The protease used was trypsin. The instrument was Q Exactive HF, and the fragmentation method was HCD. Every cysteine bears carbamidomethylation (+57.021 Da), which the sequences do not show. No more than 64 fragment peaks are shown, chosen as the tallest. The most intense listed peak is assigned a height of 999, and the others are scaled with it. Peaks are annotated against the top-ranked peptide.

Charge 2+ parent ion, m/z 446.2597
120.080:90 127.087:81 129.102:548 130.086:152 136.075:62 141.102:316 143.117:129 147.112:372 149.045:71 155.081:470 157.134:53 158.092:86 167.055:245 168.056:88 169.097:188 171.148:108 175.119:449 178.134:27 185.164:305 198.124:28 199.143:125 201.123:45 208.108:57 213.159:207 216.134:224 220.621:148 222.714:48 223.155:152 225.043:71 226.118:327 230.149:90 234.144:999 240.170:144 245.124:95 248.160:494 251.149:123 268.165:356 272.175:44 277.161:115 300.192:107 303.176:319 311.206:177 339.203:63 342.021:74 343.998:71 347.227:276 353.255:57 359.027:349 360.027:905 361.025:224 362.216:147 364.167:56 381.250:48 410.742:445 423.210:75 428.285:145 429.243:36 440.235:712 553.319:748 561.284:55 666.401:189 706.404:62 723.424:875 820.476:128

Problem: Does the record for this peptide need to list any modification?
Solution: No, none.

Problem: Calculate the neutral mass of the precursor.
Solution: Take the m/z, subtract 1.00728, multiply what remains by 2, and you get 890.505 Da.

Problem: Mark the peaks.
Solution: y1 +R at 175.119 | y3 +GA at 303.176 | y4 +H at 440.235 | y4²⁺ at 220.621 | y5 +L at 553.319 | y5²⁺ at 277.161 | y6 +I at 666.401 | y7 +G at 723.424 | y7²⁺ at 362.216 | y8 +P at 820.476 | y8²⁺ at 410.742 | b2 +AP at 169.097 | b3 +G at 226.118 | b4 +I at 339.203 | y1-NH3 at 158.092 | y4-NH3 at 423.210 | y7-NH3 at 706.404 | b3-H2O at 208.108 | a2 at 141.102 | a3 at 198.124 | a4 at 311.206 | int. PGI at 268.165 | int. PGIL at 381.250

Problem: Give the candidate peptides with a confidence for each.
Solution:
* APGILHGAR, probability 0.99

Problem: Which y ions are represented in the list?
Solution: y1, y3, y4, y5, y6, y7 and y8.

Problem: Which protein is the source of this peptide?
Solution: Integrator complex assembly factor WDR73 (Wdr73, Q9CWR1), residues 146 to 154.

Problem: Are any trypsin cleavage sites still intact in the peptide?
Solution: Count: 0.

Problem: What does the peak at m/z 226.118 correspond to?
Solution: m/z 226.118 is assigned as b3, that is, the first 3 residues (APG), charge 1+.